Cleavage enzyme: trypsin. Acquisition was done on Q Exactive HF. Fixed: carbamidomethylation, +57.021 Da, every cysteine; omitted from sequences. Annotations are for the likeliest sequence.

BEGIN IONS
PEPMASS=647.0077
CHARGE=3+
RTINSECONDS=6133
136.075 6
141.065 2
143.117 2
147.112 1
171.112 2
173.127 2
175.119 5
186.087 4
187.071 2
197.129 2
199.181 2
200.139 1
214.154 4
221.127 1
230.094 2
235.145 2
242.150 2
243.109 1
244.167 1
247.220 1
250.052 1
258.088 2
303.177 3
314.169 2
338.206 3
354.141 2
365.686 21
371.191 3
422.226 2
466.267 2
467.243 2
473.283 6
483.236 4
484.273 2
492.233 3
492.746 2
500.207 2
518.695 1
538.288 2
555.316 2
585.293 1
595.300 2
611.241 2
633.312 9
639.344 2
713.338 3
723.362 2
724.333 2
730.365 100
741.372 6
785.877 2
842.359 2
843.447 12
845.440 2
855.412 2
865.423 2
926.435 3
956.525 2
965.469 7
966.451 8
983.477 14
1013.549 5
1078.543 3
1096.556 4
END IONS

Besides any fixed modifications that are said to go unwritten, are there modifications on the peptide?
No, none.

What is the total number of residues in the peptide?
It has 19 residues.

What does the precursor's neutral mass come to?
1938.001 Da, which is the difference m/z − 1.00728 multiplied by 3.

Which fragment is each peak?
175.119 (y1); 303.177 (y3); 473.283 (y5); 633.312 (y6); 730.365 (y7); 365.686 (y7²⁺); 843.447 (y8); 422.226 (y8²⁺); 956.525 (y9); 1013.549 (y10); 242.150 (b2); 484.273 (b4); 555.316 (b5); 741.372 (b7); 983.477 (b10); 1096.556 (b11); 713.338 (y7-NH3); 338.206 (b3-NH3); 466.267 (b4-H2O); 467.243 (b4-NH3); 538.288 (b5-NH3); 595.300 (b6-NH3); 723.362 (b7-H2O); 965.469 (b10-H2O); 966.451 (b10-NH3); 1078.543 (b11-H2O); 214.154 (a2); 143.117 (int(GL-CO)); 171.112 (int(GL)); 186.087 (int(GQ)); 187.071 (int(GE)); 230.094 (int(PC-CO)); 243.109 (int(GQG)); 258.088 (int(PC)); 314.169 (int(IEA)); 371.191 (int(IEAG))

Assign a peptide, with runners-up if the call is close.
QIIEAGEGQGLIPCGLGAR (99%)

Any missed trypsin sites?
No.

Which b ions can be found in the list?
b2, b4, b5, b7, b10 and b11.